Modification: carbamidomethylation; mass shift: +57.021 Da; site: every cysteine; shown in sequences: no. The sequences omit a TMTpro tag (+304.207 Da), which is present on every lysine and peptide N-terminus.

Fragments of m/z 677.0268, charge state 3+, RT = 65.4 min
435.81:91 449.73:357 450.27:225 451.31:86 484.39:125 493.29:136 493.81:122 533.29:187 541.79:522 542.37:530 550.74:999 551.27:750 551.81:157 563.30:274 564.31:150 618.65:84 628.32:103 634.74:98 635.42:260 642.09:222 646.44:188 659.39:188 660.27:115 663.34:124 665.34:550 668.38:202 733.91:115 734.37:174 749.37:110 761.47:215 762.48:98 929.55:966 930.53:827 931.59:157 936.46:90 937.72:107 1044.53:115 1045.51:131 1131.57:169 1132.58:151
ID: VELN(deam)HSDPGVLPAGYR
Chance of being right: 90%
Formula: C84[13C]7H142N22[15N]2O28
Calculated mass: 2028.0601 Da
Mass error: -0.8 ppm
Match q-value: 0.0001
Precursor neutral mass: 2028.059 Da
Assigned peaks: 449.73 (b5++), 493.29 (b6++), 533.29 (b2), 550.74 (b7++), 563.30 (y5), 634.74 (y12++), 646.44 (b3), 659.39 (y6-NH3), 668.38 (b10-H2O++), 734.37 (b11++), 749.37 (y14++), 761.47 (b4), 762.48 (b4 M+1), 929.55 (y9), 1044.53 (y10), 1131.57 (y11), 1132.58 (y11 M+1)

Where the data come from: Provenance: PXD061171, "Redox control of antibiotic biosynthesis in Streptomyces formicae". This one is from Streptomyces formicae. Experimental condition: material: whole-cell biomass; medium: SFM agar; time: 5 days growth. The digestion used trypsin. MS/MS on Orbitrap Eclipse, fragmentation by CID. The fragment scans are low resolution (about ±0.5 m/z).